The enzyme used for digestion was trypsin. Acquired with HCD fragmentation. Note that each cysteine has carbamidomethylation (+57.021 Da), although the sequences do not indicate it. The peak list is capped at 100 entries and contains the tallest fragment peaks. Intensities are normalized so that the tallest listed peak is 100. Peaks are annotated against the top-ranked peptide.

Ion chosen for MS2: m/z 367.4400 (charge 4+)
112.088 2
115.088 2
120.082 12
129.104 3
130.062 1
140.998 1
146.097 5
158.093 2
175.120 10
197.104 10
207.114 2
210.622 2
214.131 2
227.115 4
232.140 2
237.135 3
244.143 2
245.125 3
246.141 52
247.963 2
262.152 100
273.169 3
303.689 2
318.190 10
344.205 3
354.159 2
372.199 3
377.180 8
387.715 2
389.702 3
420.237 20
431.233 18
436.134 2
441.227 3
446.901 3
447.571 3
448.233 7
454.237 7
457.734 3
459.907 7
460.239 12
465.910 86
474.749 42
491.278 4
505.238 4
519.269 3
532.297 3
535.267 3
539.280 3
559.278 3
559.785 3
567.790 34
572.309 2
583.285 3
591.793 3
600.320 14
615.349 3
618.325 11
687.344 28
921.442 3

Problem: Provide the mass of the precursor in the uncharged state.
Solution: The neutral mass is 1465.731 Da, from (m/z − 1.00728) × 4.

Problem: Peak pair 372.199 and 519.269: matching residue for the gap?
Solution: With a residue mass of 147.068, phenylalanine (F) matches the gap of 147.070.

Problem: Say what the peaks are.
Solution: y(1) +R 175.12; y(2) +S 262.15; y(3) +D 377.18; y(4) +Q 505.24; y(5) +L 618.33; y(6)(2+) +R 387.72; y(7)(2+) +S 431.23; y(8)(2+) +S 474.75; y(10)(2+) +SF 591.79; y(11)(3+) +R 446.90; y(12)(3+) +G 465.91; b(4) 372.20; b(5) +F 519.27; y(1)-NH3 158.09; y(2)-H2O 244.14; y(2)-NH3 245.13; y(9)-H2O(2+) 539.28; y(10)-NH3(2+) 583.29; a(4) 344.21; a(5) 491.28; int(GR) 214.13; int(GRSF) 448.23; Imm-R-NH3 112.09; Imm-F 120.08

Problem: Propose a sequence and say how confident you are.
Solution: AGRSFSSRLQDSR
Estimated confidence: 0.90

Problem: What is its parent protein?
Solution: BLOC-1-related complex subunit 6 (BORCS6, Q96GS4), residues 155 to 167.

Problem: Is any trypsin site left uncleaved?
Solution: 2 missed, following R3 and R8.

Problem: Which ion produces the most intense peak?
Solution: The ion observed at m/z 262.152 is y(2). It represents the last 2 residues (SR), charge 1+.

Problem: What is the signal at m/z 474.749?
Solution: The ion at m/z 474.749 is y(8)(2+), corresponding to the last 8 residues (SSRLQDSR), charge 2+.